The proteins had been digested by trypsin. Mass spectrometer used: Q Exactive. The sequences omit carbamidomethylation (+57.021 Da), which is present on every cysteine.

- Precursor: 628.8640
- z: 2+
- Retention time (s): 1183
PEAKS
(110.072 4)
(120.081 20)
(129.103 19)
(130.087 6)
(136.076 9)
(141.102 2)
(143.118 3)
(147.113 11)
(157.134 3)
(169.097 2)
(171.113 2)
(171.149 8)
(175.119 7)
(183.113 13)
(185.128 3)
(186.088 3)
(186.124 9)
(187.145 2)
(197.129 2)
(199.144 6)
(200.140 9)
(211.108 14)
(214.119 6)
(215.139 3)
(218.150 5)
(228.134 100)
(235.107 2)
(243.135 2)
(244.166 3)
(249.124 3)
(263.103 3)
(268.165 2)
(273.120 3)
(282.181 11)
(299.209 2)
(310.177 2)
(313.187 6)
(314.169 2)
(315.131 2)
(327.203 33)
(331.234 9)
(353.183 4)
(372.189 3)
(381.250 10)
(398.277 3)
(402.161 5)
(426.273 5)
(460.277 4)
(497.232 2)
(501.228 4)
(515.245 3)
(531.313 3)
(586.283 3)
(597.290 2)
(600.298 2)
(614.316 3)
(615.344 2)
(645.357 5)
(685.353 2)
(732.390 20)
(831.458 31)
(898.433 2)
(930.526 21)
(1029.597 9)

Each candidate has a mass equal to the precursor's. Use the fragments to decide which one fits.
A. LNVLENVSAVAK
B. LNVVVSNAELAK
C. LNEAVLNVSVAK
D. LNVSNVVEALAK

Answer: B, LNVVVSNAELAK. Matched b and y ions: 6 for A, 13 for B, 4 for C and 8 for D.

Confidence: near certain
Matched peaks: y(1)-H2O 129.103 | y(1)-NH3 130.087 | y(1) 147.113 | LA-CO internal 157.134 | VV-CO internal 171.149 | LA internal 185.128 | NA internal 186.088 | NV-CO internal 186.124 | VV internal 199.144 | a(2) 200.140 | b(2)-NH3 211.108 | NV internal 214.119 | EL-CO internal 215.139 | y(2) 218.150 | b(2) 228.134 | EL internal 243.135 | SNA internal 273.120 | a(3) 299.209 | b(3)-NH3 310.177 | NVV internal 313.187 | AEL internal 314.169 | NAE internal 315.131 | b(3) 327.203 | y(3) 331.234 | VSNA internal 372.189 | a(4) 398.277 | SNAE internal 402.161 | b(4) 426.273 | y(4) 460.277 | y(5) 531.313 | y(6) 645.357 | y(7) 732.390 | y(8) 831.458 | y(9) 930.526 | y(10) 1029.597